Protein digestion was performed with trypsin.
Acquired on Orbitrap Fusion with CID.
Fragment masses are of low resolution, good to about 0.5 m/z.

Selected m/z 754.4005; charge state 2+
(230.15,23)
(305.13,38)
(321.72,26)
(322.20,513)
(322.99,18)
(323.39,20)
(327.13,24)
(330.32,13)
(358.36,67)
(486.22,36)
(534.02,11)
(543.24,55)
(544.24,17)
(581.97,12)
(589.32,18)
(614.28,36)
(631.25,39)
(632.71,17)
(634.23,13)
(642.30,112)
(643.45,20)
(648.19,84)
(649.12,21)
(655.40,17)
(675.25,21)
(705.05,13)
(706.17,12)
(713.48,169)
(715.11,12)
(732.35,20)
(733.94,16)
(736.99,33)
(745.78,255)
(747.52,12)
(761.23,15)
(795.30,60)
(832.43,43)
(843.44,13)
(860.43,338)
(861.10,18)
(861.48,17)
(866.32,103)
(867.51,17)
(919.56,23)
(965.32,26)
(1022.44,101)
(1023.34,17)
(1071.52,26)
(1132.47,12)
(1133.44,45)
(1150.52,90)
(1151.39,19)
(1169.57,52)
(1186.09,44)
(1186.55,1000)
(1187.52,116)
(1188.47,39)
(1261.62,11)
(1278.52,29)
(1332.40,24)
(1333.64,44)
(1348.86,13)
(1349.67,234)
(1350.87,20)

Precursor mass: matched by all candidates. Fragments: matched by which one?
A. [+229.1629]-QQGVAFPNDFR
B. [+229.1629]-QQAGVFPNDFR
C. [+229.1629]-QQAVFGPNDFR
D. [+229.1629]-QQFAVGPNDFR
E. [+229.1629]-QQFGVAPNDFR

Option A. The number of matched b and y ions is 16 for A, 13 for B, 11 for C, 11 for D and 10 for E.

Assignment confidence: 99%
What each peak is: 322.20 [y(2) +FR], 648.19 [y(5) +PND], 795.30 [y(6) +F], 866.32 [y(7) +A], 965.32 [y(8) +V], 1022.44 [y(9) +G], 1150.52 [y(10) +Q], 358.36 [b(1) +[+229.1629]-Q], 486.22 [b(2) +Q], 543.24 [b(3) +G], 642.30 [b(4) +V], 713.48 [b(5) +A], 860.43 [b(6) +F], 1071.52 [b(8) +PN], 1186.55 [b(9) +D], 1333.64 [b(10) +F], 305.13 [y(2)-NH3], 631.25 [y(5)-NH3], 1133.44 [y(10)-NH3], 1169.57 [b(9)-NH3], 614.28 [a(4)], 832.43 [a(6)], 544.24 [b(3)+i], 643.45 [b(4)+i], 649.12 [y(5)+i], 867.51 [y(7)+i], 1023.34 [y(9)+i], 1151.39 [y(10)+i], 1187.52 [b(9)+i]